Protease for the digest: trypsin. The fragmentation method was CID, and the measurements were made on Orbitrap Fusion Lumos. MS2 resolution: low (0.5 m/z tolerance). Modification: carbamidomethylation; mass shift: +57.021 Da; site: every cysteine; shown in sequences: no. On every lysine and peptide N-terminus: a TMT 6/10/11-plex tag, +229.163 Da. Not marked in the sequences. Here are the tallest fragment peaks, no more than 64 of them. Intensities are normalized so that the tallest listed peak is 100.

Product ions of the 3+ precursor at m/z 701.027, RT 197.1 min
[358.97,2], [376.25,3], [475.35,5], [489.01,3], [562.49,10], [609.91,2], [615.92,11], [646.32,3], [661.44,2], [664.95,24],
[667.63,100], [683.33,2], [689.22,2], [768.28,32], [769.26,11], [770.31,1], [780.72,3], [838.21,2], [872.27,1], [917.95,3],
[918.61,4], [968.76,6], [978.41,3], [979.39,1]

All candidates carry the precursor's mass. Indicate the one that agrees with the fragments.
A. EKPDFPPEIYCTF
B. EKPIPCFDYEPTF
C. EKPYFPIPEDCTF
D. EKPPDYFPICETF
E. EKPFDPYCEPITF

C, that is, EKPYFPIPEDCTF.

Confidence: 99%
Marked peaks:
768.28,y6
978.41,y8
489.01,b4²⁺
562.49,b5²⁺
667.63,b7²⁺
780.72,b9²⁺
917.95,b11²⁺
968.76,b12²⁺
769.26,y6 isotope
979.39,y8 isotope